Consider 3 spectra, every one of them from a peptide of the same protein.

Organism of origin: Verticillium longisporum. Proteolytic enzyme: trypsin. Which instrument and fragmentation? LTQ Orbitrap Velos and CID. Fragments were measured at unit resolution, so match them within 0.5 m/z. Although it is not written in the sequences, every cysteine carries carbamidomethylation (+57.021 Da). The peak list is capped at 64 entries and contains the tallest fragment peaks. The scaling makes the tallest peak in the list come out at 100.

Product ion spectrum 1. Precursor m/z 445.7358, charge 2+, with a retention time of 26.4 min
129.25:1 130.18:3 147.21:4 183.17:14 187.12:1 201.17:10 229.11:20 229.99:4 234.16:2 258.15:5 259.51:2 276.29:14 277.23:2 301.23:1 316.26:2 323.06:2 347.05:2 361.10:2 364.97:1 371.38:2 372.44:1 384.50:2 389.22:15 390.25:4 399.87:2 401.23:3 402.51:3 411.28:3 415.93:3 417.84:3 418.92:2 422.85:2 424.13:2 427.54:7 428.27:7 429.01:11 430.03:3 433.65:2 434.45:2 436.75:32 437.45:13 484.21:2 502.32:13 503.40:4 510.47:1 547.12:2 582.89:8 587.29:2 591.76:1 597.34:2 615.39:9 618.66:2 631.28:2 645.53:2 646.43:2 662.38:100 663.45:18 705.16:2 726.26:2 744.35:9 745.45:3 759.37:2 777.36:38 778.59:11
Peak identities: 147.21 [y1 +K], 276.29 [y2 +E], 502.32 [y4 +LI], 662.38 [y5 +C], 777.36 [y6 +D], 229.11 [b2 +LD], 615.39 [b5 +CLI], 744.35 [b6 +E], 130.18 [y1-NH3], 258.15 [y2-H2O], 597.34 [b5-H2O], 201.17 [a2], 389.22 [b3 or y3], 436.75 [parent-H2O++], 503.40 [y4 13C], 663.45 [y5 13C], 745.45 [b6 13C]
Peptide candidates:
1) LDCLIEK | 0.99

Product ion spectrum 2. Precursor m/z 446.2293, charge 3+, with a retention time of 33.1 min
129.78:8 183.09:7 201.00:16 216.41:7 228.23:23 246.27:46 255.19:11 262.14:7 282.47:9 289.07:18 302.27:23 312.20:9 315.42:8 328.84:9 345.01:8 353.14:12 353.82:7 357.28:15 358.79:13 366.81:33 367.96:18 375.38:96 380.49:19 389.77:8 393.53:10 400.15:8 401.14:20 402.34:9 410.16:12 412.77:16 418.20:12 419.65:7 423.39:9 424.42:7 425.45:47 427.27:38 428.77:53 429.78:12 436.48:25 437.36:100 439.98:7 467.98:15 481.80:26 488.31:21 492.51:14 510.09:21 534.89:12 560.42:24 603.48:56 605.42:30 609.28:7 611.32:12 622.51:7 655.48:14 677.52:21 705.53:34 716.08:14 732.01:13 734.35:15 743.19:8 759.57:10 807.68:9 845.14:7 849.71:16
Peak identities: 246.27 [y2 +AR], 375.38 [y3 +E], 488.31 [y4 +I], 603.48 [y5 +D], 302.27 [y5++], 366.81 [y6++ +E], 423.39 [y7++ +I], 216.41 [b2 +SK], 492.51 [b4 +EF], 605.42 [b5 +I], 734.35 [b6 +E], 849.71 [b7 +D], 425.45 [b7++], 481.80 [b8++ +I], 228.23 [y2-H2O], 357.28 [y3-H2O]
Peptide candidates:
1) SKEFIEDIEAR | 0.99

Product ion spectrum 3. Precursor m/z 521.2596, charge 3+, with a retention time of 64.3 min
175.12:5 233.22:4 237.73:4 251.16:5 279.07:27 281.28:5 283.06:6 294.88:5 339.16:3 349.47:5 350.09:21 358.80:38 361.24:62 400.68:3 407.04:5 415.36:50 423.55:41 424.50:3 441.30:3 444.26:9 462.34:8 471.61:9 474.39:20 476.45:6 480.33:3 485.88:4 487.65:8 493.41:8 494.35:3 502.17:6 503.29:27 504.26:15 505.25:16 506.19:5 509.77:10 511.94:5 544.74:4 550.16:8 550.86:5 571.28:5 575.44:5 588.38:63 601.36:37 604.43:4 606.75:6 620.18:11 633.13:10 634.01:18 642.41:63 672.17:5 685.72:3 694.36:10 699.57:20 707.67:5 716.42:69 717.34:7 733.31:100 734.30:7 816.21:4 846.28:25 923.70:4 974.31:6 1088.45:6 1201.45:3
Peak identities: 175.12 [y1 +R], 361.24 [y2 +W], 474.39 [y3 +L], 237.73 [y3++], 588.38 [y4 +N], 294.88 [y4++], 716.42 [y5 +Q], 415.36 [y6++ +L], 471.61 [y7++ +L], 642.41 [y10++ +PED], 279.07 [b2 +YD], 505.25 [b4 +PE], 620.18 [b5 +D], 733.31 [b6 +L], 846.28 [b7 +L], 423.55 [b7++], 1088.45 [b9 +QN], 544.74 [b9++], 601.36 [b10++ +L], 694.36 [b11++ +W], 571.28 [y4-NH3], 251.16 [a2], 506.19 [b4 13C], 717.34 [y5 13C], 734.30 [b6 13C]
Peptide candidates:
1) YDPEDLLQNLWR | 0.99

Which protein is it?
FAD-binding PCMH-type domain-containing protein (BN1708_008253, A0A0G4N237).

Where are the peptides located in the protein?
LDCLIEK (436-442), SKEFIEDIEAR (444-454), YDPEDLLQNLWR (495-506).

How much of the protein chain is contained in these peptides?
Of the 512 residues in the protein, the peptides cover 30, or 6%.